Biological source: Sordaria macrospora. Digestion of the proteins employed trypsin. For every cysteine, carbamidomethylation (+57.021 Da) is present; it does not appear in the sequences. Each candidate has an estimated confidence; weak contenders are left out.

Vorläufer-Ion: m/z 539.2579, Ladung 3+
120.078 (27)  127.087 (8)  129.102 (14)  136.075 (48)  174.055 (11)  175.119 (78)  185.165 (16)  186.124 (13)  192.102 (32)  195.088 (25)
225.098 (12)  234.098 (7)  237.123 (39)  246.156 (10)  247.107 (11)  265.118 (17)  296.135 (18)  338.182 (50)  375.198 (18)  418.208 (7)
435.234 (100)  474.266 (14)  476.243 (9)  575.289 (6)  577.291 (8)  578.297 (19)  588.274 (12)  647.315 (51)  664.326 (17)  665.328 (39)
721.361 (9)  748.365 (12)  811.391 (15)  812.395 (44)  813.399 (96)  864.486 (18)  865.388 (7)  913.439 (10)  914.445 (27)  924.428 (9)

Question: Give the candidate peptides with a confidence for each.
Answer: GHTPLSQM[+15.9949]TPDPYR
ID confidence: 0.99

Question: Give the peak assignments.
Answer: 136.08 is Y immonium | 175.12 is y1+ | 195.09 is b2+ | 296.14 is b3+ | 338.18 is y2+ | 418.21 is y3-NH3+ | 435.23 is y3+ | 575.29 is b6-H2O+ | 647.32 is y5+ | 721.36 is b7+ | 748.37 is y6+

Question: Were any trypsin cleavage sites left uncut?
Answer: No missed sites.

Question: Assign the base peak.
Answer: The m/z 435.234 peak is y3+, meaning the last 3 residues (PYR), charge 1+.